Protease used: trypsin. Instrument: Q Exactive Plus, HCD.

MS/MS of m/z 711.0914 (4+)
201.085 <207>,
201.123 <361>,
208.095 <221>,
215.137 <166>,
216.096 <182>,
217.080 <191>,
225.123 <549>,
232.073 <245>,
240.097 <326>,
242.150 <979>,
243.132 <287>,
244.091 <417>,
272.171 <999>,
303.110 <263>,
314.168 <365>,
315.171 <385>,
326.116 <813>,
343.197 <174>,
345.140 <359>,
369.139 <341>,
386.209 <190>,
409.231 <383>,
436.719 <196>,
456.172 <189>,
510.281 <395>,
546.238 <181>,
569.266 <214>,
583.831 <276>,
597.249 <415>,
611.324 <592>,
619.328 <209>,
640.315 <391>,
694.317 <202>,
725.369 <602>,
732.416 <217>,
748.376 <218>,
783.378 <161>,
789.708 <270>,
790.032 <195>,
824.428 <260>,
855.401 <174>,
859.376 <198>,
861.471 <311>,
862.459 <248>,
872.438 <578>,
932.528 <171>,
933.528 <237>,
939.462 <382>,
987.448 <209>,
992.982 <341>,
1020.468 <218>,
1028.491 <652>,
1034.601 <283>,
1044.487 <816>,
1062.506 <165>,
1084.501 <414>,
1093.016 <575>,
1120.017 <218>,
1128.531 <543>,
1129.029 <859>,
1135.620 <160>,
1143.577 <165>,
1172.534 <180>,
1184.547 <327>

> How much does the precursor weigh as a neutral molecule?
2840.336 Da; that is (m/z − 1.00728) times 4.

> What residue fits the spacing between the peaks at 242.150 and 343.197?
Taking the difference yields 101.047, in agreement with threonine (T), residue mass 101.048.

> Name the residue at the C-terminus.
It is arginine (R).

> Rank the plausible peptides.
1) LQTDQAEASRPQWGTQGDFNTTHPR (99%)

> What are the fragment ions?
201.085 internal AE, 216.096 internal NT, 217.080 internal TD, 225.123 b2-NH3, 242.150 b2, 244.091 internal DQ, 272.171 y2, 343.197 b3, 345.140 internal QTD, 409.231 y3, 436.719 y7++, 510.281 y4, 611.324 y5, 725.369 y6, 855.401 y7-NH3, 872.438 y7, 992.982 y17++, 1028.491 y18++, 1044.487 y9, 1084.501 y19-NH3++, 1093.016 y19++, 1120.017 y20-NH3++, 1128.531 y20++, 1129.029 y20++ iso1, 1172.534 y10

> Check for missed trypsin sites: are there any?
No missed cleavages.

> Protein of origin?
Calcium-dependent secretion activator 2 (Cadps2, Q8BYR5), residues 401 to 425.